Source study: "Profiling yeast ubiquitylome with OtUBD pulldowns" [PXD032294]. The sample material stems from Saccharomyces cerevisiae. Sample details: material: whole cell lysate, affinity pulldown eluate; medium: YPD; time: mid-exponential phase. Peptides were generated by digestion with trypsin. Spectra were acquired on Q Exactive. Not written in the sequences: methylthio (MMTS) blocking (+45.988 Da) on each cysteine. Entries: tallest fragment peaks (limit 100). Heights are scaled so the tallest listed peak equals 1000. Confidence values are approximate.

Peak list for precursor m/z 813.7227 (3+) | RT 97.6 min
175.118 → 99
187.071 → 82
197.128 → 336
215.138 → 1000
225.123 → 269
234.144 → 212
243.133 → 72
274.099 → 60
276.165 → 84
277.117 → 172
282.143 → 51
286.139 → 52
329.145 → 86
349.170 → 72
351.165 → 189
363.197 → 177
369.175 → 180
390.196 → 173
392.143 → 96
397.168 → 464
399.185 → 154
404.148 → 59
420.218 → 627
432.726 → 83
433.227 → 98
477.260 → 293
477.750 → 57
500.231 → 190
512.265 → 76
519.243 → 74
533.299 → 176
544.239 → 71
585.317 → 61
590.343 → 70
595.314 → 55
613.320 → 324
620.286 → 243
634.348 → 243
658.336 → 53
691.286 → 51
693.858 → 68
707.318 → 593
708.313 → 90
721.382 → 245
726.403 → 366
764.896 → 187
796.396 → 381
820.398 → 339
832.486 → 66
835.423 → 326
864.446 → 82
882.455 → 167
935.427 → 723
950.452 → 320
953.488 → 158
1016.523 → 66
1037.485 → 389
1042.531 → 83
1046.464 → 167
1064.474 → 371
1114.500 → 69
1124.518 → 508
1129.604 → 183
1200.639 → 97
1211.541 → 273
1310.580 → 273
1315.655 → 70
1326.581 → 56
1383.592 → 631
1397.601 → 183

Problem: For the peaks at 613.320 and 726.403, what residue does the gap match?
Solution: Difference 113.083, in line with leucine or isoleucine (L/I) (residue mass 113.084).

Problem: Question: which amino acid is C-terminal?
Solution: R (arginine).

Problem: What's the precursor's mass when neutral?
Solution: 2438.146 Da; that is (m/z − 1.00728) times 3.

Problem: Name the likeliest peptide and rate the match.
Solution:
1) TPTEALISSAASGESSDNSTLGSTR	99%

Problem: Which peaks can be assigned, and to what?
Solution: {"175.118": "y(1)+", "276.165": "y(2)+", "363.197": "y(3)+", "420.218": "y(4)+", "533.299": "y(5)+", "634.348": "y(6)+", "721.382": "y(7)+", "835.423": "y(8)+", "950.452": "y(9)+", "1037.485": "y(10)+", "519.243": "y(10)++", "1124.518": "y(11)+", "1310.580": "y(13)+", "1397.601": "y(14)+", "500.231": "b(5)+", "613.320": "b(6)+", "726.403": "b(7)+", "1042.531": "b(11)+", "1315.655": "b(14)+", "282.143": "b(3)-H2O+", "595.314": "b(6)-H2O+", "882.455": "b(9)-H2O+", "953.488": "b(10)-H2O+", "399.185": "internal PTEA"}

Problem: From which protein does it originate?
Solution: PH domain-containing protein YHR131C (YHR131C, P38835), residues 398 to 422.

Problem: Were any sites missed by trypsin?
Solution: Count: 0.

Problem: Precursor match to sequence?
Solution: The calculated m/z equals 813.7209; accordingly, the error equals +2.2 ppm.

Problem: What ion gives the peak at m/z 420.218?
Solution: For m/z 420.218, the assignment is y(4)+: the last 4 residues (GSTR), charge 1+.